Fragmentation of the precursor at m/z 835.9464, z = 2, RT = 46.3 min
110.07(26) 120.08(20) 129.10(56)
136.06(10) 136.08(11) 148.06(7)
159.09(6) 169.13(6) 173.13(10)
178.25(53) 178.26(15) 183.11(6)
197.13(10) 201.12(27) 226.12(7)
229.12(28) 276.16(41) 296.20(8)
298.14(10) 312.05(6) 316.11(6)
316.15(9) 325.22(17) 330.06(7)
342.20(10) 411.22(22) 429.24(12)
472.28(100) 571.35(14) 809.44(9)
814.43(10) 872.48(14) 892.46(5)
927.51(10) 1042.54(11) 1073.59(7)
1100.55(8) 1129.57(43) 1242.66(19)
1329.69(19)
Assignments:
148.06	y1
169.13	int VP-28
197.13	int VP
201.12	a2
229.12	b2
276.16	y2
296.20	int VPV
298.14	int DLS-18
316.15	int DLS
325.22	int PVK
342.20	b3
411.22	b4-18
429.24	b4
472.28	y4
571.35	y5
814.43	y7
927.51	y8
1042.54	y9
1100.55	b10
1129.57	y10
1242.66	y11
1329.69	y12
ID: LDLSLSDLNEVPVKE (99%)
Modifications: none | Elemental formula: C73H123N17O27 | Precursor error: +0.5 ppm | Share of listed intensity explained: 62% | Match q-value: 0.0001 | Source protein: Leucine-rich repeat-containing protein 59 (LRRC59, Q96AG4) | Location: 20-34 | Protein's organism: Homo sapiens | Residues the ladder does not order: L1-D2, N9-E10, P12-V13

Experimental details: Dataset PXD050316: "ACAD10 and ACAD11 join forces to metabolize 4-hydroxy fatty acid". The biological material was derived from Homo sapiens. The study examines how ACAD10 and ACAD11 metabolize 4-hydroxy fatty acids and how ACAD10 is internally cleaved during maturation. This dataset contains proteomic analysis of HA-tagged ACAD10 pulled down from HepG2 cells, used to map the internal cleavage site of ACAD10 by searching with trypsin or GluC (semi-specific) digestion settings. The sample: material: cell lysate affinity pull-down; extract: anti-HA pull-down. Protease for the digest: Glu-C. Data were collected with HCD fragmentation on Orbitrap Fusion Lumos.